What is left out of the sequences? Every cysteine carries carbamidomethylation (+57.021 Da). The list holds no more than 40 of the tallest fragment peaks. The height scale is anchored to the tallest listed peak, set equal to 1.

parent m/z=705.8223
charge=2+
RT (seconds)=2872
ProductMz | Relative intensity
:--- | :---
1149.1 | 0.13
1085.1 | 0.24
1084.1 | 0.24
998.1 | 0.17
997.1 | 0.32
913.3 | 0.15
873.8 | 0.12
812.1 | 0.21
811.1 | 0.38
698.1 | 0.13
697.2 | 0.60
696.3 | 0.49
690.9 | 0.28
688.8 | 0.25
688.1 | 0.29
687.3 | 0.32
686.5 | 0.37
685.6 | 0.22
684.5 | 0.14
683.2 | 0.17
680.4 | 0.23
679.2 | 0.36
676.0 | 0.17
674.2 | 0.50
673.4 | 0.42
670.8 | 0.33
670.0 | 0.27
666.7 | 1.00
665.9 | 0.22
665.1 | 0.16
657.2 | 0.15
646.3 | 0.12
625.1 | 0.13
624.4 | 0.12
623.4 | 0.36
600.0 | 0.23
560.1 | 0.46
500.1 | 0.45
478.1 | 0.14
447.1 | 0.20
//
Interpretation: PSAASWWM(ox)TTEK (likely)
Precursor neutral mass: 1409.630 Da
Assigned peaks:
ion	m/z
y4	478.1
b6	600.0
y5	625.1
y11^2	657.2
y6	811.1
y6 13C	812.1
y7	997.1
y7 13C	998.1
y8	1084.1

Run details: The protease used was trypsin. Fragmentation technique: CID. MS2 resolution: low (0.5 m/z tolerance).